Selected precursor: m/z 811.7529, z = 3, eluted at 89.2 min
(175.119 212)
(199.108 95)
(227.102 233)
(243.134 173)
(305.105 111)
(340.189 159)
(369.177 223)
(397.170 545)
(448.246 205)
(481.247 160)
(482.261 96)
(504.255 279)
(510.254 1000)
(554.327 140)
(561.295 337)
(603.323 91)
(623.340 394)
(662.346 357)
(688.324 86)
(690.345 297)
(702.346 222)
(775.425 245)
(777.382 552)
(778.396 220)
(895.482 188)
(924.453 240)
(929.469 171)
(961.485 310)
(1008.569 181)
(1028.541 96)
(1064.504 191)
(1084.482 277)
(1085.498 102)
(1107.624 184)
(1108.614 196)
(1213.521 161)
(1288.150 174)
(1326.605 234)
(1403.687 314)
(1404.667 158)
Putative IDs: {"LPLDTLQNLVLEC(cam)FSSVTNNR": "99%"}
Mods: carbamidomethylation on C13
Chemical formula: C105H173N29O35S
Intensity explained: 30%
Cleavages seen: 11 of 20
Organism: Psylliodes chrysocephalus
Order taken from the database: L1-N8, T18-N20
Labelled peaks:
(175.119 212) (y1)
(199.108 95) (none)
(227.102 233) (none)
(243.134 173) (none)
(305.105 111) (none)
(340.189 159) (none)
(369.177 223) (none)
(397.170 545) (none)
(448.246 205) (none)
(481.247 160) (none)
(482.261 96) (none)
(504.255 279) (y4)
(510.254 1000) (none)
(554.327 140) (none)
(561.295 337) (none)
(603.323 91) (y5)
(623.340 394) (none)
(662.346 357) (none)
(688.324 86) (none)
(690.345 297) (y6)
(702.346 222) (none)
(775.425 245) (none)
(777.382 552) (y7)
(778.396 220) (none)
(895.482 188) (b8)
(924.453 240) (y8)
(929.469 171) (none)
(961.485 310) (none)
(1008.569 181) (b9)
(1028.541 96) (none)
(1064.504 191) (none)
(1084.482 277) (y9)
(1085.498 102) (none)
(1107.624 184) (b10)
(1108.614 196) (none)
(1213.521 161) (y10)
(1288.150 174) (none)
(1326.605 234) (y11)
(1403.687 314) (none)
(1404.667 158) (none)

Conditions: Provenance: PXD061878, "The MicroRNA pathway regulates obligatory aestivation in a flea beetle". The material is from Psylliodes chrysocephalus. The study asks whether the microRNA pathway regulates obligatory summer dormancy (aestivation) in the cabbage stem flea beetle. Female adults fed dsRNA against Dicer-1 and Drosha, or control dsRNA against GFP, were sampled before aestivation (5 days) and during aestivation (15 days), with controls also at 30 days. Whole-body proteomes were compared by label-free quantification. Recorded for this sample: material: whole body, adult females (pool of 4). Enzyme used for proteolysis: trypsin. Setup: Q Exactive, HCD.